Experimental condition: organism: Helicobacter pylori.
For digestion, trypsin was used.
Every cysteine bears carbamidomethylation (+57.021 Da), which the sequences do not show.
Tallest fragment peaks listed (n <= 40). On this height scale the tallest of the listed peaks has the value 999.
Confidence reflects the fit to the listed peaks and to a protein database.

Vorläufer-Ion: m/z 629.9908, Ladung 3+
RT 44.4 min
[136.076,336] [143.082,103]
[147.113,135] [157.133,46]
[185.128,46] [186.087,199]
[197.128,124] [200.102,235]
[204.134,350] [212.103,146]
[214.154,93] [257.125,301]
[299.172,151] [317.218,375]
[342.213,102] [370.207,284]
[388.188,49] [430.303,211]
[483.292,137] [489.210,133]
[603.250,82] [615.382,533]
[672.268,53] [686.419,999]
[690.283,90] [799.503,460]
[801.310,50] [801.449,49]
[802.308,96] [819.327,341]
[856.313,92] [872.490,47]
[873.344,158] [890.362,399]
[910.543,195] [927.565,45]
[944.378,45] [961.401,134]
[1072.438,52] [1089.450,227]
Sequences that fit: {"NPNYNSEAAQIAGQILGK": 0.50, "NPNYNSEAAQLAGQILGK": 0.50}
The I/L forms fit the peaks equally well.
Precursor neutral mass: 1886.951 Da
Peaks accounted for (top candidate): 136.08 imm(Y), 143.08 internal-AA, 147.11 y1, 157.13 internal-IA-CO, 185.13 internal-IA, 186.09 internal-GQ, 200.10 internal-AQ, 204.13 y2, 212.10 b2, 257.13 internal-AGQ, 299.17 internal-GQI, 317.22 y3, 370.21 internal-QIAG, 430.30 y4, 489.21 b4, 603.25 b5, 615.38 y6, 672.27 b6-H2O, 686.42 y7, 690.28 b6, 799.50 y8, 801.31 b7-H2O, 802.31 b7-NH3, 819.33 b7, 873.34 b8-NH3, 890.36 b8, 910.54 y9-NH3, 927.57 y9, 944.38 b9-NH3, 961.40 b9, 1072.44 b10-NH3, 1089.45 b10